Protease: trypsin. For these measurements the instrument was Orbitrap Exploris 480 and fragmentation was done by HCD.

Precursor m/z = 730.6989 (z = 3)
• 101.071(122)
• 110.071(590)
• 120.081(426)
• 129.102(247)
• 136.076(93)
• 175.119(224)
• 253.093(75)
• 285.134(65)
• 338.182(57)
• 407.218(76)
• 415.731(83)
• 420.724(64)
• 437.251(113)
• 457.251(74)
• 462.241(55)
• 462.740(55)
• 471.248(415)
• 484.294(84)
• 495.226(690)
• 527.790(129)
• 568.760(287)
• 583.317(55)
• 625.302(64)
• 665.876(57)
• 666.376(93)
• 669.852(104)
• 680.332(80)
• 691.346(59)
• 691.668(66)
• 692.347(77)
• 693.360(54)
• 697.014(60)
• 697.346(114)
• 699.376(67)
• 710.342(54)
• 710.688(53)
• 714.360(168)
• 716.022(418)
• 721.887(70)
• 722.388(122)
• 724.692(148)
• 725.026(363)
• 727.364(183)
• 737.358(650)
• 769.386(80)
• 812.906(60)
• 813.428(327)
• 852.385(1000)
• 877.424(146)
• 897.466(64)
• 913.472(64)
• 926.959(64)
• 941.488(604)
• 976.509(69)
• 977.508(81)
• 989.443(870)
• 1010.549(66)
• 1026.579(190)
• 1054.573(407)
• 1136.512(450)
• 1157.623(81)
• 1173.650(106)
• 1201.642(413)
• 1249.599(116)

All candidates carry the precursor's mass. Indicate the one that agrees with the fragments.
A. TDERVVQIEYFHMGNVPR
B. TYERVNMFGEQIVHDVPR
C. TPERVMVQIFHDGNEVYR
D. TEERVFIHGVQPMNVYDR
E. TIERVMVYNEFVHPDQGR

Option C, TPERVMVQIFHDGNEVYR. b and y ions that find a matching peak: 5 for A, 3 for B, 26 for C, 1 for D and 1 for E.

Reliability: 0.99
Marked peaks: {"101.071": "immonium Q", "110.071": "immonium H", "120.081": "immonium F", "136.076": "immonium Y", "175.119": "y1+", "253.093": "int HD", "285.134": "int FH", "338.182": "y2+", "407.218": "b7++", "437.251": "y3+", "462.241": "b8-H2O++", "462.740": "b8-H2O++ isotope", "471.248": "b8++", "495.226": "y8++", "527.790": "b9++", "568.760": "y9++", "583.317": "b5+", "625.302": "y10++", "669.852": "b11++", "680.332": "y5+", "697.014": "y17+++", "697.346": "y17+++ isotope", "714.360": "b6+", "724.692": "precursor-H2O+++", "725.026": "precursor-NH3+++", "727.364": "b12++", "737.358": "y6+", "812.906": "b14++", "813.428": "b7+", "852.385": "y7+", "877.424": "b15++", "926.959": "b16++", "941.488": "b8+", "989.443": "y8+", "1026.579": "a9+", "1054.573": "b9+", "1136.512": "y9+", "1173.650": "a10+", "1201.642": "b10+", "1249.599": "y10+"}